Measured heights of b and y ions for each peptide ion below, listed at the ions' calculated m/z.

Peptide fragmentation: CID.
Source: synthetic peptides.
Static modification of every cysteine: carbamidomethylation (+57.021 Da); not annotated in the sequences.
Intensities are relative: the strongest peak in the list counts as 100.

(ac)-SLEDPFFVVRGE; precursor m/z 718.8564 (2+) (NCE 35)
(205.082 2) = y2
(243.134 5) = b2
(361.183 90) = y3
(372.177 6) = b3
(460.251 100) = y4
(475.758 8) = y8^2
(487.203 8) = b4
(533.272 2) = y9^2
(559.320 44) = y5
(584.256 5) = b5
(597.793 6) = y10^2
(616.819 15) = b10^2
(645.330 3) = b11^2
(654.335 23) = y11^2
(706.388 28) = y6
(731.325 15) = b6
(853.457 3) = y7
(878.393 39) = b7
(950.509 36) = y8
(977.461 83) = b8
(1065.536 21) = y9
(1076.530 96) = b9
(1194.579 2) = y10
(1232.631 28) = b10
(1289.652 3) = b11

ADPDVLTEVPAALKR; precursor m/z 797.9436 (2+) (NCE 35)
(303.214 1) = y2
(399.151 2) = b4
(416.298 2) = y3
(487.335 1) = y4
(498.219 11) = b5
(549.338 2) = y10^2
(598.872 10) = y11^2
(611.304 11) = b6
(655.425 44) = y6
(656.385 8) = y12^2
(704.912 100) = y13^2
(710.888 2) = b14^2
(712.351 6) = b7
(754.493 24) = y7
(762.425 1) = y14^2
(841.394 8) = b8
(883.536 16) = y8
(940.462 14) = b9
(984.584 34) = y9
(1097.668 27) = y10
(1196.736 2) = y11
(1292.673 1) = b13

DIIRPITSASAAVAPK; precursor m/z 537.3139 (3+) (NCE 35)
(229.118 25) = b2
(243.158 5) = y5^2
(244.166 23) = y2
(278.676 5) = y6^2
(298.182 4) = b5^2
(315.203 25) = y3
(322.192 7) = y7^2
(342.202 4) = b3
(354.724 4) = b6^2
(357.711 7) = y8^2
(401.227 8) = y9^2
(405.248 12) = b7^2
(414.271 25) = y4
(448.764 15) = b8^2
(451.751 8) = y10^2
(484.282 51) = b9^2
(485.308 63) = y5
(498.303 23) = b4
(527.798 84) = b10^2
(556.345 31) = y6
(563.317 16) = b11^2
(595.356 3) = b5
(598.835 33) = b12^2
(634.870 12) = y13^2
(643.377 72) = y7
(648.370 44) = b13^2
(683.888 99) = b14^2
(691.412 100) = y14^2
(708.440 11) = b6
(714.414 15) = y8
(732.414 17) = b15^2
(747.954 4) = y15^2
(801.446 9) = y9
(809.488 16) = b7
(896.520 7) = b8
(902.494 1) = y10
(967.557 4) = b9